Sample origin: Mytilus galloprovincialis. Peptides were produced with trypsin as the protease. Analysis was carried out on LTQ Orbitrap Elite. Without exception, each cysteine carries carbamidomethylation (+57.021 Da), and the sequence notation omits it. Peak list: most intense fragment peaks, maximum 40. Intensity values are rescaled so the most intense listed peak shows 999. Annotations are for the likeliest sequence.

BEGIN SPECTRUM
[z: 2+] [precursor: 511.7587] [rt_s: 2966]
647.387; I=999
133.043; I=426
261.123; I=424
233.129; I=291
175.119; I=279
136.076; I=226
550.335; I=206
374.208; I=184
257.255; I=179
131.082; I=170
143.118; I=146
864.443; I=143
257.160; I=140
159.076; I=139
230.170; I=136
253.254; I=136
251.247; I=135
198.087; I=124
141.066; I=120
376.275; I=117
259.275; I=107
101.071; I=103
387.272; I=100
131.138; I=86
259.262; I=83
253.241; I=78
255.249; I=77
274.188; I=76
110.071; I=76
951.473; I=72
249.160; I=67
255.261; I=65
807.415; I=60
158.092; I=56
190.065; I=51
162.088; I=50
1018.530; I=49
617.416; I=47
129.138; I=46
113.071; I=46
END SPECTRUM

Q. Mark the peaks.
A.
a2: 131.082
immonium C(cam): 133.043
immonium Y: 136.076
b2-18: 141.066
y1-17: 158.092
b2: 159.076
y1: 175.119
b3-18: 198.087
internal PY-28: 233.129
y2-17: 257.160
internal PY: 261.123
y2: 274.188
internal PYI: 374.208
y3: 387.272
y4: 550.335
y5: 647.387
y6: 807.415
y7: 864.443
y8: 951.473

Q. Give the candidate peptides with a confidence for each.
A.
  ASGCPYIVR 99%